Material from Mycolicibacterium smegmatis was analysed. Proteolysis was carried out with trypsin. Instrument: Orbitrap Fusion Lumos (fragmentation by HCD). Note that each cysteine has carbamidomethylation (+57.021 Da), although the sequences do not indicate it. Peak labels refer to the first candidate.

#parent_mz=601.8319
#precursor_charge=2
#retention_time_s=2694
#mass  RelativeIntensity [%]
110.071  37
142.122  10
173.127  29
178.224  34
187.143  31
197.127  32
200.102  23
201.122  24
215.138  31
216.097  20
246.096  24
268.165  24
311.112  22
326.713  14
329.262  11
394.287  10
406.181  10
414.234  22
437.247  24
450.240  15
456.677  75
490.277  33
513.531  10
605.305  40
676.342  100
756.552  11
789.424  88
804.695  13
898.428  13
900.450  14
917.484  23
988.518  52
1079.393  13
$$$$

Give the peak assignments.
490.277 [y4], 605.305 [y5], 676.342 [y6], 789.424 [y7], 917.484 [y8], 988.518 [y9], 215.138 [b2], 414.234 [b4], 900.450 [y8-NH3], 450.240 [y8-H2O^2], 197.127 [b2-H2O], 268.165 [b3-H2O], 187.143 [a2], 200.102 [internal-AQ]

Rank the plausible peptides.
- LTAQIADALMR (prob. 0.99)

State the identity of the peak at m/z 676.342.
At m/z 676.342 the ion is y6, which denotes the last 6 residues (ADALMR), charge 1+.